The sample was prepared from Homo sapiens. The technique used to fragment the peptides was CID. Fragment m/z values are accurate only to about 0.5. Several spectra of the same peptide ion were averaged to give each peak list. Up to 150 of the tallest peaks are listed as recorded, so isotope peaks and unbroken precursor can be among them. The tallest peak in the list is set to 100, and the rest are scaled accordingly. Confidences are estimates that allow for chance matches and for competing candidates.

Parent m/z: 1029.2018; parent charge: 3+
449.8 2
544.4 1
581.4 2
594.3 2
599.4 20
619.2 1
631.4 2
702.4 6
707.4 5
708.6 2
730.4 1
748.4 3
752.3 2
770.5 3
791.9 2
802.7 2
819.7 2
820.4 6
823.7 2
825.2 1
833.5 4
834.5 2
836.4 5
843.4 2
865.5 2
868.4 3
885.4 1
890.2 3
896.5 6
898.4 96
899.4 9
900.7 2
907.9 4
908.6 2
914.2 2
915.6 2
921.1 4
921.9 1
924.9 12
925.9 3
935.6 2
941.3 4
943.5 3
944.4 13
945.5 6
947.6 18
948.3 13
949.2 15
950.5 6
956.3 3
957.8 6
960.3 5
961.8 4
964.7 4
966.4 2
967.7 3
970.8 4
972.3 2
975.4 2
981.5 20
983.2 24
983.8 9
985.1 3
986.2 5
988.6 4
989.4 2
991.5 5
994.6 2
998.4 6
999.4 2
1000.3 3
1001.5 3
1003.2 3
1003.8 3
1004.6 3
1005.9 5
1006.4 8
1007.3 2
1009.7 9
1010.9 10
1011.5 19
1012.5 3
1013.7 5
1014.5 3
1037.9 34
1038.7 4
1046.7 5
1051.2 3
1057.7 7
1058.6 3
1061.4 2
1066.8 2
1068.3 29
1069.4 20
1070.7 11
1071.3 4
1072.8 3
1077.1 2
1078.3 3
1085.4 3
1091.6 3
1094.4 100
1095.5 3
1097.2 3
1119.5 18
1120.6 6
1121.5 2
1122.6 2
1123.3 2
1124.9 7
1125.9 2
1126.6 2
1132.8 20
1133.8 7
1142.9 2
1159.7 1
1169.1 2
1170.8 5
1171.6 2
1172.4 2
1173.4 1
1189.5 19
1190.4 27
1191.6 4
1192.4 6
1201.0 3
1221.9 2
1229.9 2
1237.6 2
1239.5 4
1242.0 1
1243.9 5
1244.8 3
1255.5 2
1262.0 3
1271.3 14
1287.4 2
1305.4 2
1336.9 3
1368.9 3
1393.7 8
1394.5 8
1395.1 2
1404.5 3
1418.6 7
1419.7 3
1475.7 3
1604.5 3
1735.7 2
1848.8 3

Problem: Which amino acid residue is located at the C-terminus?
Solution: Lysine [K].

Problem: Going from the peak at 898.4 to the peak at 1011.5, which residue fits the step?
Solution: The difference is 113.1, which corresponds to leucine or isoleucine (L/I), residue mass 113.1.

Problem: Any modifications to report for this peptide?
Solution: None to report.

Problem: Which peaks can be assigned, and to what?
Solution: 599.4 y5, 898.4 y8 +PVC, 1011.5 y9 +L, 948.3 y17++, 983.8 y18++ +A, 707.4 b6, 820.4 b7 +I, 1006.4 b9 +EG, 1119.5 b10 +I, 1418.6 b13 +ADL, 1475.7 b14 +G, 868.4 b16++ +EM, 1848.8 b17 +I, 924.9 b17++, 981.5 b18++ +L, 1037.9 b19++ +L, 1094.4 b20++ +L, 1190.4 y22++ or b11, 708.6 b6 isotope, 899.4 y8 isotope, 1007.3 b9 isotope, 1012.5 y9 isotope, 1120.6 b10 isotope, 1419.7 b13 isotope

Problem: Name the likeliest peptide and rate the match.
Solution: ALIDMYIEGIADLGEMILLLPVCPPEEK
ID confidence: confident

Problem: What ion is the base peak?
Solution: m/z: 1094.4 | Ion: b20++ | Description: the first 20 residues (ALIDMYIEGIADLGEMILLL), charge 2+

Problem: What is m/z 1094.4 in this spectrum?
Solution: The peak at m/z 1094.4 is assigned to b20++, which represents the first 20 residues (ALIDMYIEGIADLGEMILLL), charge 2+.